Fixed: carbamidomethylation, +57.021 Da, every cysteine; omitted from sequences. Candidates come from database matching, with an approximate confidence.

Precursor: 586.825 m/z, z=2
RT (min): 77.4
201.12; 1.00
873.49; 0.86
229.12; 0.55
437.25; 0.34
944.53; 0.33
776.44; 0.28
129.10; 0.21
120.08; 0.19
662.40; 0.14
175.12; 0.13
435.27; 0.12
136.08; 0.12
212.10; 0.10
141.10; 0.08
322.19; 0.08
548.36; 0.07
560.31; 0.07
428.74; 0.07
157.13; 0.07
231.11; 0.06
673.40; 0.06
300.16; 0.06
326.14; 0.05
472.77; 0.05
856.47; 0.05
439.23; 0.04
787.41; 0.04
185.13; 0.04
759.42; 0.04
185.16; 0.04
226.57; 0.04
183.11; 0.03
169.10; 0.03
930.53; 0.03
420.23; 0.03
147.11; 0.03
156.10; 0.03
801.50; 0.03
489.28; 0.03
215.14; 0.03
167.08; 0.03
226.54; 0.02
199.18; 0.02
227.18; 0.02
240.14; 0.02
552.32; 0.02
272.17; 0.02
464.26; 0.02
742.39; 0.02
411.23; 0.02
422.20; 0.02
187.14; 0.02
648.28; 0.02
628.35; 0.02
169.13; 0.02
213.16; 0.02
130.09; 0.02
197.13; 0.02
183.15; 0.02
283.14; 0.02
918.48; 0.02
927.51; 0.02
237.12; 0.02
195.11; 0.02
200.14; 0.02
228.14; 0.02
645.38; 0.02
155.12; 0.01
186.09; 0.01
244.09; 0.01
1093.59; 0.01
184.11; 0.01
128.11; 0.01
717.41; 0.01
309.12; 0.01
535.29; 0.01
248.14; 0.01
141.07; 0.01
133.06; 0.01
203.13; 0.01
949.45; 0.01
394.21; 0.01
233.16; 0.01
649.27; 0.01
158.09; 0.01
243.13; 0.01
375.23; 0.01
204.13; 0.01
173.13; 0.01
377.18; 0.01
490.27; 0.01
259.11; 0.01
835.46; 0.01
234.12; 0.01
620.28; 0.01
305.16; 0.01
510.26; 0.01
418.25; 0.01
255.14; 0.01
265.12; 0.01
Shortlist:
1) DIAPNNLLFR [secure, 99%]
Modified residues: none
Intensity explained: 75%
Bond coverage: 8 of 9
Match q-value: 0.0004
Residues whose order the peaks leave open: D1-I2
Ions assigned:
- 175.12: y1
- 322.19: y2
- 435.27: y3
- 548.36: y4
- 662.40: y5
- 776.44: y6
- 873.49: y7
- 437.25: y7^2
- 944.53: y8
- 472.77: y8^2
- 229.12: b2
- 300.16: b3
- 158.09: y1-NH3
- 305.16: y2-NH3
- 418.25: y3-NH3
- 759.42: y6-NH3
- 856.47: y7-NH3
- 428.74: y7-NH3^2
- 927.51: y8-NH3
- 464.26: y8-NH3^2
- 201.12: a2
- 141.10: internal AP-CO
- 157.13: internal IA-CO
- 169.10: internal AP
- 185.13: internal IA
- 199.18: internal LL-CO
- 200.14: internal NL-CO
- 212.10: internal PN
- 227.18: internal LL
- 228.14: internal NL
- 283.14: internal APN
- 326.14: internal PNN
- 439.23: internal PNNL
- 552.32: internal PNNLL
- 120.08: Imm-F

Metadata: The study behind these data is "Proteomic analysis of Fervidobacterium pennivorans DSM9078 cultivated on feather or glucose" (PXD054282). Organism: Fervidobacterium pennivorans DSM 9078. Experimental condition: strain: DSM 9078; genome: CP003260. The digestion used trypsin. The spectra were recorded on Orbitrap Exploris 480.